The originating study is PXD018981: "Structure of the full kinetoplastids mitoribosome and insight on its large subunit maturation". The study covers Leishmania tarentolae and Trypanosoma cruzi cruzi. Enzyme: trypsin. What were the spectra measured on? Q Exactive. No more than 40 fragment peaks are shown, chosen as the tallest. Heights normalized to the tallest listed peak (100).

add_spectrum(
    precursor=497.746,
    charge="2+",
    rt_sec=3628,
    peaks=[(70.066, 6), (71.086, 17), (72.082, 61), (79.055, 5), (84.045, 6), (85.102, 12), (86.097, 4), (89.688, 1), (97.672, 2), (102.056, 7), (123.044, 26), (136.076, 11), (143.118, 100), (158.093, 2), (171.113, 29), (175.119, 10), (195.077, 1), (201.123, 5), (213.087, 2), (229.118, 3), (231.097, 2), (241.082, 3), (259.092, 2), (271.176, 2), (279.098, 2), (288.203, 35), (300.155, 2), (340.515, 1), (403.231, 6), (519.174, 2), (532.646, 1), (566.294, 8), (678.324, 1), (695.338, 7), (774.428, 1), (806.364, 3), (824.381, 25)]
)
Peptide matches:
* AVEEYDLR (prob. 99%)
Modifications: none; Elemental formula: C43H67N11O16; Calculated monoisotopic mass: 993.4767 Da; Matched intensity: 81%; Bonds covered: 6 of 7; Protein match: Uncharacterized protein (LtaPh_2207100, A0A640KHK3); Species: Leishmania tarentolae; Precursor neutral mass: 993.477 Da
Peak labels: immonium V (72.082); immonium E-18 (84.045); immonium L/I (86.097); immonium E (102.056); immonium Y (136.076); a2 (143.118); y1-17 (158.093); b2 (171.113); y1 (175.119); internal VE-28 (201.123); internal VE (229.118); internal EE-28 (231.097); internal EE-18 (241.082); internal EE (259.092); y2-17 (271.176); internal YD (279.098); y2 (288.203); b3 (300.155); y3 (403.231); y4 (566.294); y5 (695.338); y6-18 (806.364); y6 (824.381)